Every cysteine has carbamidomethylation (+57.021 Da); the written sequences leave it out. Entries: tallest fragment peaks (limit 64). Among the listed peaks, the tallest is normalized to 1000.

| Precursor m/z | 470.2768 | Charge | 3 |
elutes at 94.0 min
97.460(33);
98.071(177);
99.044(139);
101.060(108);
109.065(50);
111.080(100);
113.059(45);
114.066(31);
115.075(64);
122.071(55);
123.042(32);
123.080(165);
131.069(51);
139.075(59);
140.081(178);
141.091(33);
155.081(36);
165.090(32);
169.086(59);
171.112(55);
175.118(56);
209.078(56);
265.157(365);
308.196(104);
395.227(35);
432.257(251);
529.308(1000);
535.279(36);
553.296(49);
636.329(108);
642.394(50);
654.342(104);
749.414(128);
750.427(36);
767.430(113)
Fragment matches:
m/z 175.118: y1
m/z 432.257: y4
m/z 529.308: y5
m/z 265.157: y5^2+
m/z 642.394: y6
m/z 553.296: b6
m/z 654.342: b7
m/z 767.430: b8
m/z 535.279: b6-H2O
m/z 636.329: b7-H2O
m/z 749.414: b8-H2O
m/z 171.112: a2
m/z 155.081: internal PG
m/z 308.196: internal PPL
m/z 395.227: internal PPLS
Suggested sequence: TPPLSGTILPGVTR
Certainty: 90%
Runners-up: none
Modified residues: none; Precursor mass error: +0.0 ppm; Matched intensity: 62%; Bond coverage: 6 of 13; Protein match: Branched-chain-amino-acid aminotransferase (CHLRE_05g245900v5, A0A2K3DS60); Order taken from the database: T1-G6, G11-T13

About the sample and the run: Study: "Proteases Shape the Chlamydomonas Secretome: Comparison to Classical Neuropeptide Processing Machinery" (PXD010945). Origin (species): Chlamydomonas reinhardtii. The sample: material: soluble secretome of mating gametes; extract: SDS-PAGE gel slice, tryptic digest. Proteolysis: trypsin. MS/MS acquired on Orbitrap Fusion.